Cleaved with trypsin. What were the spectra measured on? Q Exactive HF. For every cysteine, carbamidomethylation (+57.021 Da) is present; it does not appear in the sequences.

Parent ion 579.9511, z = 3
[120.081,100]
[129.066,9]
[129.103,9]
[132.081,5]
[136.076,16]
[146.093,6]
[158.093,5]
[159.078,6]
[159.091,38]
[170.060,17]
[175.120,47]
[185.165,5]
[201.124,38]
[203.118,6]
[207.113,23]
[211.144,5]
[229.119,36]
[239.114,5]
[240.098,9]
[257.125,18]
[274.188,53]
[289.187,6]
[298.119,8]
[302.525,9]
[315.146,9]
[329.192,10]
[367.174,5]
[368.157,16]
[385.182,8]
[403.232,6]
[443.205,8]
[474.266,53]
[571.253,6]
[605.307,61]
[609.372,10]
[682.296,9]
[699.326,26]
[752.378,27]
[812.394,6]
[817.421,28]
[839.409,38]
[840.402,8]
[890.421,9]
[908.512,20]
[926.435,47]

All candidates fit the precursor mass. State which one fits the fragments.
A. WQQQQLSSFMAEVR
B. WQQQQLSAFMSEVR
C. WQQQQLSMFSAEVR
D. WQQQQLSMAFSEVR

Option: A; peptide: WQQQQLSSFMAEVR. b and y ions matched in the spectrum: 13 for A, 10 for B, 11 for C and 10 for D.

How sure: 0.99
Assigned peaks:
175.120,y1+
274.188,y2+
403.232,y3+
474.266,y4+
605.307,y5+
752.378,y6+
839.409,y7+
926.435,y8+
315.146,b2+
443.205,b3+
571.253,b4+
699.326,b5+
812.394,b6+
158.093,y1-NH3+
298.119,b2-NH3+
682.296,b5-NH3+
201.124,internal LS
229.119,internal EV
257.125,internal QQ
385.182,internal QQQ
120.081,imm. F
159.091,imm. W